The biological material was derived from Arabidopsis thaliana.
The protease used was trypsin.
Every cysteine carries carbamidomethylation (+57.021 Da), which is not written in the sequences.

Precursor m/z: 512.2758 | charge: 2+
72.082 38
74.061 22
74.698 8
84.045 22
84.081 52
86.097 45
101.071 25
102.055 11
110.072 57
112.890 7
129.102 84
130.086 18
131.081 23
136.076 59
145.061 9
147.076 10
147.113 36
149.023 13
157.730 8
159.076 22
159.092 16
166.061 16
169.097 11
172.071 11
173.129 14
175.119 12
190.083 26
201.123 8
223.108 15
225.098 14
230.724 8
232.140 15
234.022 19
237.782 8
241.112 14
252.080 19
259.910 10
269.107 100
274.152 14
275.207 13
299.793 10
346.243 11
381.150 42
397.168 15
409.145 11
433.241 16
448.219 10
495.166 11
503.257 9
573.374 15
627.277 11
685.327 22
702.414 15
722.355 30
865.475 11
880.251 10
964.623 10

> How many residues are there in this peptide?
Residue count: 9.

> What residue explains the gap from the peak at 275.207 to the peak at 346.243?
The observed gap, 71.036, agrees with the residue mass of alanine (A), 71.037.

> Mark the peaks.
147.113 = y1 +K, 275.207 = y2 +K, 346.243 = y3 +A, 573.374 = y5 +NI, 702.414 = y6 +E, 865.475 = y7 +Y, 433.241 = y7++, 159.076 = b2 +AS, 129.102 = y1-H2O, 130.086 = y1-NH3, 131.081 = a2, 84.045 = Imm-E-H2O, 84.081 = Imm-K-NH3, 86.097 = Imm-L/I, 102.055 = Imm-E, 136.076 = Imm-Y

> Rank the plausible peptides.
ASYENIAKK
Confidence: 0.99

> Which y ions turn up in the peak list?
y1, y2, y3, y5, y6 and y7.

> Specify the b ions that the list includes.
b2.

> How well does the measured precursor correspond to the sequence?
Error -2.6 ppm vs. calculated m/z 512.2771.